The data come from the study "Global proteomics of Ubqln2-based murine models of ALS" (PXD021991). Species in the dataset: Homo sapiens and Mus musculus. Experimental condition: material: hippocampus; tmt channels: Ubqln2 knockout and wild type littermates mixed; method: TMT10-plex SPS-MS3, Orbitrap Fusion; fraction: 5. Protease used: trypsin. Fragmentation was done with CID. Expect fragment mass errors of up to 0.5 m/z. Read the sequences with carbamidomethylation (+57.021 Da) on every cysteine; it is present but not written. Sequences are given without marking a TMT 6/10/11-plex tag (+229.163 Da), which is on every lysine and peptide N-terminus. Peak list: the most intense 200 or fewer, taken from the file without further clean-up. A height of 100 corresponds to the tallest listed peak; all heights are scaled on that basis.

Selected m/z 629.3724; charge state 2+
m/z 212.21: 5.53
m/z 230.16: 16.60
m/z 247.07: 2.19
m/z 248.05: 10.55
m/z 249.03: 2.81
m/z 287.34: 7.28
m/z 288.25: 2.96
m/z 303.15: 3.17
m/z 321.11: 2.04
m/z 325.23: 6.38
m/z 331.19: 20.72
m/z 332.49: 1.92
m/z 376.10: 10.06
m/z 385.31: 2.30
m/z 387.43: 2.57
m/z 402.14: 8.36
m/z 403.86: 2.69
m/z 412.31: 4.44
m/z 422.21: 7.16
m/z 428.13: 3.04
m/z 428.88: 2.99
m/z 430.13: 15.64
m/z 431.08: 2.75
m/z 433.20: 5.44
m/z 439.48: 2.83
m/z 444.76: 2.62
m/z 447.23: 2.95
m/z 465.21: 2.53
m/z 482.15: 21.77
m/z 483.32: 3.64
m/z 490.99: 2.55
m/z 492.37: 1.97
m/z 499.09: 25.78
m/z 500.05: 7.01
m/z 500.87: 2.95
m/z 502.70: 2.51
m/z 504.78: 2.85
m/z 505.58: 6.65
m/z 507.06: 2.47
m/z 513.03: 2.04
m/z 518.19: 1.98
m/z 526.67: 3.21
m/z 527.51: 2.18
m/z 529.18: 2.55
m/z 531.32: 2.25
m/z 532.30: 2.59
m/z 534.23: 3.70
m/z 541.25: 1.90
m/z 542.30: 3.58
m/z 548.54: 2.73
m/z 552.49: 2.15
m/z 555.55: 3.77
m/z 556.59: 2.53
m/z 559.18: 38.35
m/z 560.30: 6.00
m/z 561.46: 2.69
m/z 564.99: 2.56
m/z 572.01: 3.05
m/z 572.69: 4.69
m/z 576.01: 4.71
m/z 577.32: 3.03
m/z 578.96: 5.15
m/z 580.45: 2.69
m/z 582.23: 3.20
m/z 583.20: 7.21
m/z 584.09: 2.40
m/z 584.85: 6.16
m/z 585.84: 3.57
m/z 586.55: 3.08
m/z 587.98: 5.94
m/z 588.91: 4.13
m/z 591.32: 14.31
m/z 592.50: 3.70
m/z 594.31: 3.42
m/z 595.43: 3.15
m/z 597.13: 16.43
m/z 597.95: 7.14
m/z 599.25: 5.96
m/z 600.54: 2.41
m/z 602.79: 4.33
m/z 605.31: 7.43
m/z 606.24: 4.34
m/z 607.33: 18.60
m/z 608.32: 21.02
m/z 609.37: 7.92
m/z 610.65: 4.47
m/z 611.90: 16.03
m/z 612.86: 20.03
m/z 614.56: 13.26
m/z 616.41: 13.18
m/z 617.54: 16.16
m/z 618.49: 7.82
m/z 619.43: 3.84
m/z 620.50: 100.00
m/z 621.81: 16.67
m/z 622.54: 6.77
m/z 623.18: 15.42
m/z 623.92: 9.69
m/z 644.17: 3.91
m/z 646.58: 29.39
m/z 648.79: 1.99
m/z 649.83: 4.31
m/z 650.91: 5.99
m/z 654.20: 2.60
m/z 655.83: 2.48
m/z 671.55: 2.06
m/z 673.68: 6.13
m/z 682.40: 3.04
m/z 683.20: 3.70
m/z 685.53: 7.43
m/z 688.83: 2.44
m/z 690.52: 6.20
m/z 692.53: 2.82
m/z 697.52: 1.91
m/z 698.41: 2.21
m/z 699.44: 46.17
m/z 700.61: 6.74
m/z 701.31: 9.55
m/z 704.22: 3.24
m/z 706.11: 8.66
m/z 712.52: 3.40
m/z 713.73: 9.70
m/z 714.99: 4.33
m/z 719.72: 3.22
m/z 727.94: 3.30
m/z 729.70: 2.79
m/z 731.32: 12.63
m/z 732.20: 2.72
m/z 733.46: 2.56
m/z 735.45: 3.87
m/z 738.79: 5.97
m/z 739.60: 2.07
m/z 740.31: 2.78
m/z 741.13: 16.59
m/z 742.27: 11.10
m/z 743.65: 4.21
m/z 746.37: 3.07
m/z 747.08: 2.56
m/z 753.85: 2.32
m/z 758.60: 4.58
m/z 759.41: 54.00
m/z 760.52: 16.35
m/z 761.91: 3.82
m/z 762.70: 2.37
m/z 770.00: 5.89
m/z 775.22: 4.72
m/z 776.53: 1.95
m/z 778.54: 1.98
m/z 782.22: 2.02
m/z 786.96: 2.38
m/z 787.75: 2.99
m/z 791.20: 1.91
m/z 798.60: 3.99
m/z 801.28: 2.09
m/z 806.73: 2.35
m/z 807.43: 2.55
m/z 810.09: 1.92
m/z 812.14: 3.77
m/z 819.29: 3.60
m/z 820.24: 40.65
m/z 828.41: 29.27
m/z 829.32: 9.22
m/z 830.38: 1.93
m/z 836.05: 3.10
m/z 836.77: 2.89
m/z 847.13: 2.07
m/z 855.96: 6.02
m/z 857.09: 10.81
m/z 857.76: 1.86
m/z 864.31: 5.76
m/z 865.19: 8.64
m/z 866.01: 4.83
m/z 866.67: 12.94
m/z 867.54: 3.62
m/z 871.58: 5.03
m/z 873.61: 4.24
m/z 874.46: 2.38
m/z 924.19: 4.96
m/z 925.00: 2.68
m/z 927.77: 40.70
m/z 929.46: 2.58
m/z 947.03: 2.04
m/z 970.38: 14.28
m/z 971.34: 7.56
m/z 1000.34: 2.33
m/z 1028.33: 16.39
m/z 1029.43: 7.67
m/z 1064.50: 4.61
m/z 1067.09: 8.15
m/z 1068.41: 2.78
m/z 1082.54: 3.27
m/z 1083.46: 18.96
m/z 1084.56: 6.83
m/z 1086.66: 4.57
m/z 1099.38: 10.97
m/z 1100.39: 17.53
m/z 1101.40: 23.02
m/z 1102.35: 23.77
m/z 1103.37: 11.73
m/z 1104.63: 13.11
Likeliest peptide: TVESLPNLR (prob. 0.99)
Monoisotopic mass: 1256.7291 Da | Matched intensity: 33% | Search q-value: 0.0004
Matched peaks:
mz,ion
620.50,precursor-H2O²⁺
759.41,b5
699.44,y6
927.77,y8
559.18,b3
828.41,y7
499.09,y4
482.15,y4-NH3
331.19,b1
1083.46,b8
760.52,b5 isotope
430.13,b2
970.38,b7
829.32,y7 isotope
402.14,y3
971.34,b7 isotope
500.05,y4 isotope
1084.56,b8 isotope
700.61,y6 isotope
560.30,b3 isotope
483.32,y4-NH3 isotope
431.08,b2 isotope
531.32,a3
541.25,b3-H2O